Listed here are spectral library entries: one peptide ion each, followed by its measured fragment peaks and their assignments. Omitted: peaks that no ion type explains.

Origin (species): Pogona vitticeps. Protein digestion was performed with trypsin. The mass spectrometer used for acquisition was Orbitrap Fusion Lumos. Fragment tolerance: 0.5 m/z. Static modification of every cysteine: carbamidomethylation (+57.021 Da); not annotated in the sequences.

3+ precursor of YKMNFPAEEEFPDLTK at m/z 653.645
287.35	11	y(5)++
391.31	11	b(6)++
476.28	11	y(4)
520.22	9	b(4)-NH3
537.27	10	b(4)
556.21	23	b(9)++ or y(5)-NH3
573.36	100	y(5)
620.50	11	b(10)++
638.52	25	y(11)++
667.32	17	b(5)-NH3
684.40	39	b(5)
720.45	60	y(6)
831.43	17	y(7)-H2O
849.46	49	y(7)
852.42	27	b(7)
960.47	16	y(8)-H2O
963.43	9	b(8)-H2O
978.47	47	y(8)
981.44	26	b(8)
1089.54	19	y(9)-H2O
1107.48	37	y(9)
1110.55	18	b(9)
1178.50	20	y(10)
1239.50	22	b(10)
1275.65	9	y(11)
Confidence: confident

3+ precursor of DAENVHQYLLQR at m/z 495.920
159.12	61	a(2)
175.21	9	y(1)
187.13	27	b(2)
303.24	12	y(2)
416.34	38	y(3)
430.23	5	b(4)
479.49	88	y(7)++ or b(8)++
528.72	13	y(8)++
529.44	39	y(4)
586.09	55	y(9)++
650.60	100	y(10)++
685.79	8	y(11)++
692.39	55	y(5)
803.47	9	y(6)-NH3
820.50	74	y(6)
957.52	51	y(7) or b(8)
Confidence: confident

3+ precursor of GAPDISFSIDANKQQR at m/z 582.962
487.16	13	y(8)++
530.51	24	y(9)++
540.56	100	y(14)+++
559.44	15	y(4)
603.81	26	y(10)++
647.40	40	y(11)++
704.17	56	y(12)++
744.47	23	y(6)
761.64	60	y(13)++
810.20	42	y(14)++
859.50	30	y(7)
972.54	16	y(8)
1059.56	23	y(9)
Confidence: confident

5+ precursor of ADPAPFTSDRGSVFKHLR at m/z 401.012
159.21	20	a(2)
175.19	25	y(1)
187.16	17	b(2)
213.23	26	y(3)++
284.23	35	b(3)
288.25	24	y(2)
350.82	13	y(5)++ or b(7)++
355.20	23	b(4)
408.26	14	y(3)-NH3
425.32	58	y(3)
434.81	30	y(11)+++
452.29	20	b(5)
468.48	47	y(12)+++
553.43	34	y(4)
651.59	39	y(11)++ or b(13)++
702.05	100	y(12)++
766.62	56	y(13)-H2O++
775.63	74	y(13)++
Confidence: confident